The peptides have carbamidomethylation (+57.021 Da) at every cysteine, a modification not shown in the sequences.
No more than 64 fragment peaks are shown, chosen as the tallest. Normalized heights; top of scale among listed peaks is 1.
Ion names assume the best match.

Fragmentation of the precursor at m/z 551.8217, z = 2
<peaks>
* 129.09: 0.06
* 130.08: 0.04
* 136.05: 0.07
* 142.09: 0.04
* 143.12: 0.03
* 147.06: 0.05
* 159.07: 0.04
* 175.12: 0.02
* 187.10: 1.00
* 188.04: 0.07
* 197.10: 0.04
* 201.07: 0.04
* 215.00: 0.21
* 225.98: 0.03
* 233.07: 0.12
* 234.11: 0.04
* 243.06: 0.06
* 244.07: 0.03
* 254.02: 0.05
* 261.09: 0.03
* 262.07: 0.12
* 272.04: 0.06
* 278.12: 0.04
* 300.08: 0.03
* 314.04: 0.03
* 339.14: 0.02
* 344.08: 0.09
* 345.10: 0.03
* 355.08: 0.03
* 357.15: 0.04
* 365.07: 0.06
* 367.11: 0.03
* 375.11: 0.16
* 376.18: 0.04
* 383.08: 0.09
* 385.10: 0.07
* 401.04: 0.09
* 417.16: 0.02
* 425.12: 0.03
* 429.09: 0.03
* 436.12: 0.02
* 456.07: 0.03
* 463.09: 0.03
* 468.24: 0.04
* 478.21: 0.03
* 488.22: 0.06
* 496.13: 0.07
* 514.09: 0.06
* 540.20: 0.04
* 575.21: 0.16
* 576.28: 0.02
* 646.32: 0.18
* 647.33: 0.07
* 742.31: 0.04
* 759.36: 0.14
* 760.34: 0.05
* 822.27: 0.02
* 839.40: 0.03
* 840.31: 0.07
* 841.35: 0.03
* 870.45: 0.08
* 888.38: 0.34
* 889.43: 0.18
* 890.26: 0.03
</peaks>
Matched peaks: y1 +K at 147.06; y2 +D at 262.07; y3 +L at 375.11; y4 +I at 488.22; y5 +S at 575.21; y6 +A at 646.32; y7 +I at 759.36; y8 +E at 888.38; b2 +TI at 215.00; b3 +E at 344.08; y1-H2O at 129.09; y3-H2O at 357.15; y7-NH3 at 742.31; y8-H2O at 870.45; b2-H2O at 197.10; a2 at 187.10; a4 at 429.09; y3 isotope at 376.18; y5 isotope at 576.28; y6 isotope at 647.33; y7 isotope at 760.34; y8 isotope at 889.43
Putative peptide: TIEIASILDK (prob. 0.99)
Theoretical neutral mass: 1101.6281 Da | Share of listed intensity explained: 63% | Species: Trichodesmium erythraeum | Observed mass: 1101.629 Da

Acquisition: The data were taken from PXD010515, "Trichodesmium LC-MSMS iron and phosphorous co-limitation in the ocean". Sample origin: Trichodesmium erythraeum IMS101. Conditions of this sample: strain: IMS101. Proteolysis was carried out with trypsin. Acquisition was done on Orbitrap Fusion. Low-resolution MS/MS; allow 0.5 m/z on fragment masses.